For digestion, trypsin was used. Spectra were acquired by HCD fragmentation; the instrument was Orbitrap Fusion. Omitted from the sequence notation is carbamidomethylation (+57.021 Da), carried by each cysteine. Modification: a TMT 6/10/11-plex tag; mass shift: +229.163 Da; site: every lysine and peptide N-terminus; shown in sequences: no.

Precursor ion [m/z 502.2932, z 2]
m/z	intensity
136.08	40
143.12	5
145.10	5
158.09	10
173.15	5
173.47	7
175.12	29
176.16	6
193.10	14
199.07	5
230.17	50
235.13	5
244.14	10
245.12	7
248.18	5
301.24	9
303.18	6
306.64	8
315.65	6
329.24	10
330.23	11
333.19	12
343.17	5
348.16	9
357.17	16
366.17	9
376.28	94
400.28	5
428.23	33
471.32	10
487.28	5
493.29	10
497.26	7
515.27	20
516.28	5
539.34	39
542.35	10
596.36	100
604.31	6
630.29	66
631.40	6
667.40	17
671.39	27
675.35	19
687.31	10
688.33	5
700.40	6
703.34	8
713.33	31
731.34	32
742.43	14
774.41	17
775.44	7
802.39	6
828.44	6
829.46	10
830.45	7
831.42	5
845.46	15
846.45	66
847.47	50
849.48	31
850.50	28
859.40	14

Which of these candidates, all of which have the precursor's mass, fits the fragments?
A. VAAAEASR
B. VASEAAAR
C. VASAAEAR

Answer: A

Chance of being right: 99%
Peak identities: 175.12 is y1; 333.19 is y3; 604.31 is y6; 675.35 is y7; 329.24 is b1; 400.28 is b2; 471.32 is b3; 542.35 is b4; 671.39 is b5; 742.43 is b6; 829.46 is b7; 158.09 is y1-NH3; 244.14 is y2-H2O; 245.12 is y2-NH3; 515.27 is y5-H2O; 301.24 is a1; 493.29 is p-H2O++; 230.17 is whole tag